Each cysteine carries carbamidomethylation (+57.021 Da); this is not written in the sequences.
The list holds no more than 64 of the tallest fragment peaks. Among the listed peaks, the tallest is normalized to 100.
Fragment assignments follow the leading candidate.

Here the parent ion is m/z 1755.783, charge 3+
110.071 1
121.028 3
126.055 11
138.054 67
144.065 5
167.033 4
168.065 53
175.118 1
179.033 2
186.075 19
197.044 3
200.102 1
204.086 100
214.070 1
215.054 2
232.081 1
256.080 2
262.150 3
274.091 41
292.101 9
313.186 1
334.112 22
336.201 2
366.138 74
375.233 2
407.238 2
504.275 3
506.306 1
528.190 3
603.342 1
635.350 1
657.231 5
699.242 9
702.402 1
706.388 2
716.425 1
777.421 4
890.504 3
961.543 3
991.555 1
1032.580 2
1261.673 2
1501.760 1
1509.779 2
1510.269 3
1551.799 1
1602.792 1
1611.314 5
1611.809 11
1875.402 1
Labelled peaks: 204.086 HexNAc; 366.138 HexHexNAc; 138.054 HexNAc fragment; 168.065 HexNAc-2H2O; 274.091 NeuAc-H2O; 186.075 HexNAc-H2O; 1611.809 Y1^2+ 13C; 292.101 NeuAc; 1611.314 Y1^2+; 657.231 HexHexNAcNeuAc; 144.065 HexNAc fragment; 777.421 b8; 262.150 y2; 504.275 y4; 1510.269 Y0^2+ 13C; 890.504 b9; 961.543 b10; 528.190 Hex2HexNAc; 336.201 b3; 706.388 b7; 1032.580 b11; 407.238 b4; 375.233 y3; 1509.779 Y0^2+; 506.306 b5; 110.071 H immonium; 175.118 y1; 603.342 y5; 991.555 y8; 200.102 internal-AQ; 635.350 b6; 716.425 y6
Best candidate: VVHAVEAALAAFNAQNN(HexNAc5Hex4NeuAc2)GSYFQLVEISR at M+1 - 0.90
Molecular formula: C221H347N45O102 | Calculated monoisotopic mass: 5263.3349 Da | Intensity explained: 86% | Protein's organism: Equus caballus | Order taken from the database: V1-H3, F12-Y20, F21-Q22

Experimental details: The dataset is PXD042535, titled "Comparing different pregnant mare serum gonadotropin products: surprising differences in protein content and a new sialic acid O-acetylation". The sample derives from Equus caballus. 50 µg of each product digested by modified FASP (3K MWCO filter, DTT reduction, iodoacetamide alkylation) with trypsin or GluC for 16 h, C18 ZipTip desalting; LC-MS/MS on Q Exactive. The sample: material: pregnant mare serum gonadotropin product; product: company D. Protein cleavage by trypsin. The peptides were measured on Q Exactive.